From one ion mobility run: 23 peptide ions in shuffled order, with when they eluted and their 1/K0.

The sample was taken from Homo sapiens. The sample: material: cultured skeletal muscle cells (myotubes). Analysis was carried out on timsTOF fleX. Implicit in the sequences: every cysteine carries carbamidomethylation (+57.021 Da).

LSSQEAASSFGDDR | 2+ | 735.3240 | 15.3 min | 0.897
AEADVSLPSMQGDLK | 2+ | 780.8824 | 29.4 min | 0.937
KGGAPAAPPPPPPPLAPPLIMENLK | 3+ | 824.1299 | 43.2 min | 0.872
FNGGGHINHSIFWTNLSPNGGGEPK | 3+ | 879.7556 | 28.0 min | 0.896
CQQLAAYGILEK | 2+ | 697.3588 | 28.1 min | 0.892
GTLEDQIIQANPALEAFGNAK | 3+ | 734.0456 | 46.7 min | 0.892
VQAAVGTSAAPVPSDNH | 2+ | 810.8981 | 17.2 min | 0.933
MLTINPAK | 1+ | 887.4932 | 18.1 min | 1.252
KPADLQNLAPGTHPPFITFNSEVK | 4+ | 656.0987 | 34.6 min | 0.863
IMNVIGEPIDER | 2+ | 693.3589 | 28.8 min | 0.902
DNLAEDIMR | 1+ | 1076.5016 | 29.4 min | 1.272
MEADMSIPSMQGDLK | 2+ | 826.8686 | 31.9 min | 0.949
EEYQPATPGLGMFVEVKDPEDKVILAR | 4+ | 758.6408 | 40.8 min | 0.924
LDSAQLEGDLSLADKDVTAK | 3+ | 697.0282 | 32.9 min | 0.864
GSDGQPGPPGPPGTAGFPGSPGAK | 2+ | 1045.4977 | 24.1 min | 1.041
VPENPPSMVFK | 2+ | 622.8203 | 24.8 min | 0.856
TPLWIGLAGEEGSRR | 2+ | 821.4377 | 30.1 min | 1.030
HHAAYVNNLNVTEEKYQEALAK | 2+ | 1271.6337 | 21.5 min | 1.262
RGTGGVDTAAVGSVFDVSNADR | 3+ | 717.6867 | 28.9 min | 0.910
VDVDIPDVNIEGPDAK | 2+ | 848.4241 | 35.6 min | 0.950
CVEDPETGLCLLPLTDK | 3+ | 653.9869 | 43.2 min | 0.862
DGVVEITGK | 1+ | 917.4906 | 16.8 min | 1.268
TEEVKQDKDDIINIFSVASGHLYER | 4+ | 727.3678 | 39.9 min | 0.891